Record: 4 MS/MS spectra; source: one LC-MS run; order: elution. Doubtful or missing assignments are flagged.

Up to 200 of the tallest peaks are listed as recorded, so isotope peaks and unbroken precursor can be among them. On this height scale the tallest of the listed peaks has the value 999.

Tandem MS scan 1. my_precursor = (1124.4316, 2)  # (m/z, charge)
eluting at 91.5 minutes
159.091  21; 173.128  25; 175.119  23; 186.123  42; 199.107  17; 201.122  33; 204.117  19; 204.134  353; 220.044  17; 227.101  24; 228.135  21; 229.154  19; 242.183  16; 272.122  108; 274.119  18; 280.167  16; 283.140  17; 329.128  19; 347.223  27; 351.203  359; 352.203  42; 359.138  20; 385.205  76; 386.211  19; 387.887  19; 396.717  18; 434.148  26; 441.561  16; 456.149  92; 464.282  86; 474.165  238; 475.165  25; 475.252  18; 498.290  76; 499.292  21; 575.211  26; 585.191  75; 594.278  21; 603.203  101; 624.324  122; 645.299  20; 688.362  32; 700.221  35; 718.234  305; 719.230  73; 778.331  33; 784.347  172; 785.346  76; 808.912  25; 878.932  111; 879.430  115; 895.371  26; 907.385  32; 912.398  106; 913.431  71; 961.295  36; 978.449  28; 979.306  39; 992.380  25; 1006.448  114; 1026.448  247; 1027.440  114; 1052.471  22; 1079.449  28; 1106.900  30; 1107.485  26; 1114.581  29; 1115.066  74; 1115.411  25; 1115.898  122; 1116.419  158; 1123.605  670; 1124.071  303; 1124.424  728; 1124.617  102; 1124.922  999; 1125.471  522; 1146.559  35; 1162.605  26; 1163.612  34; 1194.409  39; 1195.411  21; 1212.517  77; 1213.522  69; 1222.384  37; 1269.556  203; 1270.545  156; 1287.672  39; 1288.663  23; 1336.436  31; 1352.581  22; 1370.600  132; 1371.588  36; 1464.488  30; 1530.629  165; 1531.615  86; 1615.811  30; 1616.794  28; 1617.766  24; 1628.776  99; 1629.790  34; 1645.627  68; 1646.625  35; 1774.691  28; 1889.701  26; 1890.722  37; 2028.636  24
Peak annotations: immonium W at 159.09; y2-H2O at 186.12; y2 at 204.13; y3 at 351.20; y3 iso1 at 352.20; b3 at 359.14; b4-H2O at 456.15; y4 at 464.28; b4 at 474.17; b4 iso1 at 475.17; a5 at 575.21; b5-H2O at 585.19; b5 at 603.20; y5 at 624.32; b6-H2O at 700.22; b6 at 718.23; y6 at 784.35; y6 iso1 at 785.35; y7-NH3 at 895.37; y7 at 912.40; b8-H2O at 961.30; b8 at 979.31; y8 at 1026.45; parent-H2O^2+ at 1115.41; parent-NH3^2+ at 1115.90; parent^2+ at 1124.42; parent^2+ iso1 at 1124.92; y9 at 1212.52; y9 iso1 at 1213.52; y10 at 1269.56; b11 at 1336.44; y11-H2O at 1352.58; y11 at 1370.60; b12 at 1464.49; y12 at 1530.63; y13 at 1645.63; y13 iso1 at 1646.63; y14 at 1774.69; y15 at 1889.70
Call: C[Pyro-carbamidomethyl]SKDEDC[Carbamidomethyl]TGWNQC[Carbamidomethyl]C[Carbamidomethyl]LFGK (confidence 0.70) or another sequence or form (confidence 0.30)

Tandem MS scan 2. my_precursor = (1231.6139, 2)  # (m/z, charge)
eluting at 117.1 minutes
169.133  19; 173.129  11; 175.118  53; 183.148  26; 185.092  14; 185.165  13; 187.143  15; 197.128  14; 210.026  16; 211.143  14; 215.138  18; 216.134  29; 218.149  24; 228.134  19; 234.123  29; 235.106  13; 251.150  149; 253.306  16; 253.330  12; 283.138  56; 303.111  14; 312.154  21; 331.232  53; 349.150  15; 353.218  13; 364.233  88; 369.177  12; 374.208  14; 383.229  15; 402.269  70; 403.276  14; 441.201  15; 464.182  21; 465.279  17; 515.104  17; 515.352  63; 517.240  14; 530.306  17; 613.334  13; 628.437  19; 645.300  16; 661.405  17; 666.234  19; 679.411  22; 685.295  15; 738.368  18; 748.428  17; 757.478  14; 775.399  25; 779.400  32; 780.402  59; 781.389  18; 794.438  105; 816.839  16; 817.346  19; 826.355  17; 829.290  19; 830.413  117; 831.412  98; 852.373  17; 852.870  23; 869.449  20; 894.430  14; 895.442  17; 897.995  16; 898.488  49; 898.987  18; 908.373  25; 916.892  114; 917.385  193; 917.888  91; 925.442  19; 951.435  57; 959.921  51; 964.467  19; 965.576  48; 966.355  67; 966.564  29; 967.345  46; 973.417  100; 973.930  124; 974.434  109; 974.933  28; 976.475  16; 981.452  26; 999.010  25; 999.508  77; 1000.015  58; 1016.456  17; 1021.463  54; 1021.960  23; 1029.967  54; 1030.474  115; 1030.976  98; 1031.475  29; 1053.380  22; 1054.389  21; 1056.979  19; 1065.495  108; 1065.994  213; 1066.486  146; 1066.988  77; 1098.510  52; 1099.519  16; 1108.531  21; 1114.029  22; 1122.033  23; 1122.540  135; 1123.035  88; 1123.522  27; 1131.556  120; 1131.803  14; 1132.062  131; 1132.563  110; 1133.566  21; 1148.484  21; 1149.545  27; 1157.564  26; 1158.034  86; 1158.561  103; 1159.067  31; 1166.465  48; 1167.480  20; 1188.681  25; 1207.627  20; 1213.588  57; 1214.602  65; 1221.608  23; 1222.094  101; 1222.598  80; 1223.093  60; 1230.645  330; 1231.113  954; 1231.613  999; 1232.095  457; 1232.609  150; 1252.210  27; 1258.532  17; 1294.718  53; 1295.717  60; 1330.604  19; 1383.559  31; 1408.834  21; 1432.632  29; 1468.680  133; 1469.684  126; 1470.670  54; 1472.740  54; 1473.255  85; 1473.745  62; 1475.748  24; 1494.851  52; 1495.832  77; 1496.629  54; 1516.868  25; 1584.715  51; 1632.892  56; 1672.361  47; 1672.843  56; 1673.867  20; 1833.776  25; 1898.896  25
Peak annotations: y2 at 218.15; y3 at 331.23; b4 at 349.15; y4 at 402.27; y4 iso1 at 403.28; b5 at 464.18; y5 at 515.35; y6 at 628.44; b7 at 666.23; y7 at 757.48; b15^2+ at 816.84; b15^2+ iso1 at 817.35; b8 at 829.29; b16^2+ at 852.37; b16^2+ iso1 at 852.87; y16^2+ at 898.00; b17^2+ at 916.89; y9 at 965.58; b9 at 966.36; b18^2+ at 973.42; y18^2+ at 999.01; y18^2+ iso1 at 999.51; y18^2+ iso2 at 1000.02; b19^2+ at 1029.97; b19^2+ iso1 at 1030.47; b19^2+ iso2 at 1030.98; b19^2+ iso3 at 1031.48; b10 at 1053.38; b10 iso1 at 1054.39; b20^2+ at 1065.50; b20^2+ iso1 at 1065.99; b20^2+ iso2 at 1066.49; b20^2+ iso3 at 1066.99; b21^2+ at 1122.03; b21^2+ iso1 at 1122.54; b21^2+ iso2 at 1123.04; b11-H2O at 1148.48; b22^2+ at 1157.56; y21^2+ at 1158.56; y21^2+ iso1 at 1159.07; b11 at 1166.47; parent-H2O^2+ at 1221.61; parent-NH3^2+ at 1222.09; parent-NH3^2+ iso1 at 1222.60; parent-NH3^2+ iso2 at 1223.09; y12 at 1294.72; y12 iso1 at 1295.72; y14 at 1494.85
Call: SGGFDSDYHSLSEIHAEILALAK via the M+2 peak (confidence 0.99)
Protein: Peptidase M14 domain-containing protein (NEMVEDRAFT_v1g199717, A7RNH8)

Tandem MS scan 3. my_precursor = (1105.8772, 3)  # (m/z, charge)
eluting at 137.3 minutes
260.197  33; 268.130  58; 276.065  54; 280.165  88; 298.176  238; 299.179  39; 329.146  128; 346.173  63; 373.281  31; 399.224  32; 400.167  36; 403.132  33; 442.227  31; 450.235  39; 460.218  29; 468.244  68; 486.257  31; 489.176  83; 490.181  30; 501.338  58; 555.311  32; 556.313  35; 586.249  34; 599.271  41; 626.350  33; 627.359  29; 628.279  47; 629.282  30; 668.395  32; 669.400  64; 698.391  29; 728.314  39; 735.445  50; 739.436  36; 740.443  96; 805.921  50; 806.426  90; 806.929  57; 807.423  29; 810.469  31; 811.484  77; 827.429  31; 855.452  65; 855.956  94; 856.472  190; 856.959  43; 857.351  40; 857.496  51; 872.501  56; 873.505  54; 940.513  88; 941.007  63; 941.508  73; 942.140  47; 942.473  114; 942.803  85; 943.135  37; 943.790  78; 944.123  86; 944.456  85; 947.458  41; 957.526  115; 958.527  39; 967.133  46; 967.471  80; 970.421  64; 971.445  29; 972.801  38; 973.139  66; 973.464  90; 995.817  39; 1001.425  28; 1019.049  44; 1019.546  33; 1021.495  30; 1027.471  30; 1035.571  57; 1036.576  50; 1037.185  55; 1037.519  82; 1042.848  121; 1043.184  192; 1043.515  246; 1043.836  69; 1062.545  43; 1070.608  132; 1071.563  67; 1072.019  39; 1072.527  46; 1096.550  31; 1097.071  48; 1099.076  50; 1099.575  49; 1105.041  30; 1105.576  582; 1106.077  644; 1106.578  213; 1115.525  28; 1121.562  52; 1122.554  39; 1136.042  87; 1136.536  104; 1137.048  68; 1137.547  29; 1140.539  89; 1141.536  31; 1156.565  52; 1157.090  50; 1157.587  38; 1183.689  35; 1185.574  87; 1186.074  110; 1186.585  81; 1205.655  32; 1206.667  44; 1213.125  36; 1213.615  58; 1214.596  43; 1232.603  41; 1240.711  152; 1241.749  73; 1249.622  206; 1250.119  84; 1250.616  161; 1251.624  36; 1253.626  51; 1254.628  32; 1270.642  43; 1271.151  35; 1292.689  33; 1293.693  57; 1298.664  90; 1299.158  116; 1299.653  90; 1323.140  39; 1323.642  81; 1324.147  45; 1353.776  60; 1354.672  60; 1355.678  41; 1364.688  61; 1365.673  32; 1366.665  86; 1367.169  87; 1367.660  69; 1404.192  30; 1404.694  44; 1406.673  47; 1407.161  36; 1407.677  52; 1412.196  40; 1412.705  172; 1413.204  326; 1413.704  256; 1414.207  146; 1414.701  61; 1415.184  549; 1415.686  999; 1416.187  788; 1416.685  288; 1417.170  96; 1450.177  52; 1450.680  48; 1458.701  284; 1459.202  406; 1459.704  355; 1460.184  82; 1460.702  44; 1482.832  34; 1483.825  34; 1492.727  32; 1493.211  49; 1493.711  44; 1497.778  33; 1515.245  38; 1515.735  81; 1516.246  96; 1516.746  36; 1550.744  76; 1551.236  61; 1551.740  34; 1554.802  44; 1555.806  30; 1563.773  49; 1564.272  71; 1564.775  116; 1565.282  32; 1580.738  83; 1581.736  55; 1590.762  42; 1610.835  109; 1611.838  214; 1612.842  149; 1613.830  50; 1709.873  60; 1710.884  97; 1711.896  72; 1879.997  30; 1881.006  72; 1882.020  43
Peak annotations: b3-H2O at 268.13; int(SPL-H2O) at 280.17; int(SPL) at 298.18; int(SPL) iso1 at 299.18; b4 at 399.22; int(PSFQ) at 460.22; b5-H2O at 468.24; b5 at 486.26; y15^2+ at 947.46; y26^3+ at 1042.85; y26^3+ iso1 at 1043.18; y26^3+ iso2 at 1043.52; y9 at 1121.56; y18^2+ at 1136.04; y18^2+ iso1 at 1136.54; b11-NH3 at 1156.57; y19^2+ at 1185.57; y19^2+ iso1 at 1186.07; y19^2+ iso2 at 1186.59; y10-NH3 at 1232.60; y10 at 1249.62; y10 iso1 at 1250.62; y10 iso2 at 1251.62; y21^2+ at 1323.14; y21^2+ iso1 at 1323.64; y21^2+ iso2 at 1324.15; y22^2+ at 1366.67; y22^2+ iso1 at 1367.17; y22^2+ iso2 at 1367.66; y23-NH3^2+ at 1406.67; y23^2+ at 1415.18; y23^2+ iso1 at 1415.69; y23^2+ iso2 at 1416.19; y23^2+ iso3 at 1416.69; y24-NH3^2+ at 1450.18; y24-NH3^2+ iso1 at 1450.68; y24^2+ at 1458.70; y24^2+ iso1 at 1459.20; y24^2+ iso2 at 1459.70; y25^2+ at 1515.25; y25^2+ iso1 at 1515.74; y25^2+ iso2 at 1516.25; y25^2+ iso3 at 1516.75; b14-H2O at 1550.74; b14-H2O iso1 at 1551.74; y26^2+ at 1563.77; y26^2+ iso1 at 1564.27; y26^2+ iso2 at 1564.78; y26^2+ iso3 at 1565.28; y13 at 1590.76
Call: TSPLSPSFQVETFFRPEDQPFSIMEIER via the M+1 peak (confidence 0.90)
Protein: Uncharacterized protein (NEMVEDRAFT_v1g211304, A7SF37)

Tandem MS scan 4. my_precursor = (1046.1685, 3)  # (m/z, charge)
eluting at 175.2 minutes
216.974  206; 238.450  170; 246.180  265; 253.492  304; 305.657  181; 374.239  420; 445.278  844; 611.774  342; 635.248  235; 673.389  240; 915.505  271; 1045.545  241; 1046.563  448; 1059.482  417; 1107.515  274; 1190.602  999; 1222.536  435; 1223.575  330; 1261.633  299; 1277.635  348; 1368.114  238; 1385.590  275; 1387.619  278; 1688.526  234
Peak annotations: y2 at 246.18; y3 at 374.24; y4 at 445.28; b5 at 635.25; y6 at 673.39; y8 at 915.51; b9 at 1059.48; y11 at 1190.60; b10 at 1222.54; y12 at 1277.64; b11 at 1385.59
Call: MPENYPVDLYYLMDLSGSMLEDIAQVK via the M+2 peak (confidence 0.90)
Protein: Integrin beta (NEMVEDRAFT_v1g80868, A7RGD5)

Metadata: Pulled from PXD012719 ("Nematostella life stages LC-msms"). Sample origin: Nematostella vectensis. The protease used was trypsin. Instrument = Q Exactive; fragmentation = HCD.